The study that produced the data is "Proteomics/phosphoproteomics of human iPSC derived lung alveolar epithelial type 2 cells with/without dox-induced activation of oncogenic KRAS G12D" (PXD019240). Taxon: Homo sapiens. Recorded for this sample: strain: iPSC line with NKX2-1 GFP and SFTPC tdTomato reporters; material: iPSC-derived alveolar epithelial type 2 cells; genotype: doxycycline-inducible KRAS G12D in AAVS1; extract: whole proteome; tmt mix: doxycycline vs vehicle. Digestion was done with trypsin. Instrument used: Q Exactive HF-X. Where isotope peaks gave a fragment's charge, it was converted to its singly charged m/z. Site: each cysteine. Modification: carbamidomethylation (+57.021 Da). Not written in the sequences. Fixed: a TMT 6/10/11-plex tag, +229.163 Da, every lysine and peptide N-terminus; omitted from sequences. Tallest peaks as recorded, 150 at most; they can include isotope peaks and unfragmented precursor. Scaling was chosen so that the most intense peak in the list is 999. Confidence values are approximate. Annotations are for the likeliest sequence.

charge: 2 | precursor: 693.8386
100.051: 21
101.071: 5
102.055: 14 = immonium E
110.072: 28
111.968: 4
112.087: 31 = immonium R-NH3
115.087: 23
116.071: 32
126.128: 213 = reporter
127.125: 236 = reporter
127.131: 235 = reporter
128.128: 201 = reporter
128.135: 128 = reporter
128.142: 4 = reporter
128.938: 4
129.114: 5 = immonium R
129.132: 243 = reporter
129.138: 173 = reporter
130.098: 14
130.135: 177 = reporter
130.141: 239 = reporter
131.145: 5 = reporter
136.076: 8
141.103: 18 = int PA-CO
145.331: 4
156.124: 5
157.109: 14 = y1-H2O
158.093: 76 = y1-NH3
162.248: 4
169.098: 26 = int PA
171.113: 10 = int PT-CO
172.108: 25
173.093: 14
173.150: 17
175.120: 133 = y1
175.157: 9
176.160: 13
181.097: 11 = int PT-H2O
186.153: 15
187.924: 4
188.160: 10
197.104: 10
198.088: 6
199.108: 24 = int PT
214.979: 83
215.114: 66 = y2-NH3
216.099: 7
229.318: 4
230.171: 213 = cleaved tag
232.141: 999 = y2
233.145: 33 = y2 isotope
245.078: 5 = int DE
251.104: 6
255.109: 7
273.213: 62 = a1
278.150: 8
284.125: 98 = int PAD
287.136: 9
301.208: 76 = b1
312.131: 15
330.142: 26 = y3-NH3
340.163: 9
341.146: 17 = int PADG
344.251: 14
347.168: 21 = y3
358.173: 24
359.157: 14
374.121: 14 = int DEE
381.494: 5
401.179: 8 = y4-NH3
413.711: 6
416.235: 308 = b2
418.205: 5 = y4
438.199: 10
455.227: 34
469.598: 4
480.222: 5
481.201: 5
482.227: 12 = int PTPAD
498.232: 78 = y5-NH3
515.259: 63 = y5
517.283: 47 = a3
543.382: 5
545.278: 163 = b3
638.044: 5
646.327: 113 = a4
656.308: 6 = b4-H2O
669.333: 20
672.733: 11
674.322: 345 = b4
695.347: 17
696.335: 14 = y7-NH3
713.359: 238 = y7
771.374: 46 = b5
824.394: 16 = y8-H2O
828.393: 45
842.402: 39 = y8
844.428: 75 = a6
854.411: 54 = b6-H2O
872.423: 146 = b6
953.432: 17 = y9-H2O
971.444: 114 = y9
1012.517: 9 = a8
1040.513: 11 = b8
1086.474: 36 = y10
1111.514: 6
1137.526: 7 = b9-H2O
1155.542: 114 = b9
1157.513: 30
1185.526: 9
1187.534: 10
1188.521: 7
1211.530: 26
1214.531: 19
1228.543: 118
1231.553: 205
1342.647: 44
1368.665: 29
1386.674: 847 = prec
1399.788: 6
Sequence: ADEEPTPADGR
Confidence: confident, 99%
Alternatives: none found
Elemental formula: C54[13C]4H92N15[15N]O23; Monoisotopic mass: 1385.6626 Da; Explained intensity: 85%; Backbone bonds with an ion: 10 of 10; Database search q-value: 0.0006; Protein match: Uncharacterized protein KIAA1143 (KIAA1143, Q96AT1); Residues: 84-94; Species: Homo sapiens; Measured neutral mass: 1385.663 Da